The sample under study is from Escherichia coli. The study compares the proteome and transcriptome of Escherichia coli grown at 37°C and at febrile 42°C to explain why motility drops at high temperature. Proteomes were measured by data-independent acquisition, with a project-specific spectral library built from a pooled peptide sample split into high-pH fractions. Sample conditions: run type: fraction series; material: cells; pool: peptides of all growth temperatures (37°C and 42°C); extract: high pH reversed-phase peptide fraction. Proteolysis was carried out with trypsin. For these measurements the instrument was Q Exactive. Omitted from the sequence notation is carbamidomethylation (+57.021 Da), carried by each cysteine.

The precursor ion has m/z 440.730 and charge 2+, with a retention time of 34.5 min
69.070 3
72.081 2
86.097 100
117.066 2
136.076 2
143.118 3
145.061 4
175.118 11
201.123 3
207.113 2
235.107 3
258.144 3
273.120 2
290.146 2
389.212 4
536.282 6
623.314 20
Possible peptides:
* SGISFVDR (almost certain)
Molecular formula: C38H61N11O13
Calculated mass: 879.4450 Da
Matched intensity: 96%
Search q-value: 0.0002
Measured neutral mass: 879.445 Da
Peak assignments: 175.118 = y1 +R, 290.146 = y2 +D, 389.212 = y3 +V, 536.282 = y4 +F, 623.314 = y5 +S, 145.061 = b2 +SG, 258.144 = b3 +I, 273.120 = y2-NH3, 117.066 = a2, 201.123 = internal IS, 207.113 = internal SF-CO, 235.107 = internal SF, 72.081 = Imm-V, 86.097 = Imm-L/I